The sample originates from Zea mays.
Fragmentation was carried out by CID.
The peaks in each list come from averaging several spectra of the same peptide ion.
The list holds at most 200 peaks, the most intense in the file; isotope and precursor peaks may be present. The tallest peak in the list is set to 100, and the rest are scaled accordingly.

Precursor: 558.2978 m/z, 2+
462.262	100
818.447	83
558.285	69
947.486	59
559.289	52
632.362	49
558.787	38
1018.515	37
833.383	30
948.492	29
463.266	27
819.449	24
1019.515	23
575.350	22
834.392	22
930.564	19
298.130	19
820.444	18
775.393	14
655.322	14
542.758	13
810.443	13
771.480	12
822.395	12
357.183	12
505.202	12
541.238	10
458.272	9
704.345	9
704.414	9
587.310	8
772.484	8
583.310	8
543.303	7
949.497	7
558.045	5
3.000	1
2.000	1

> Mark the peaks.
298.130 (b3), 357.183 (internal WGL), 462.262 (y4), 463.266 (y4+i), 541.238 (b5), 558.285 (prec(2+)), 558.787 (prec(2+)+i), 559.289 (prec(2+)+2i), 575.350 (y5), 632.362 (y6), 818.447 (y7), 819.449 (y7+i), 820.444 (y7+2i), 822.395 (b8), 947.486 (y8), 948.492 (y8+i), 949.497 (y8+2i), 1018.515 (y9), 1019.515 (y9+i)

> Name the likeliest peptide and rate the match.
PAEWGLPAFK
Match confidence: very strong, 99%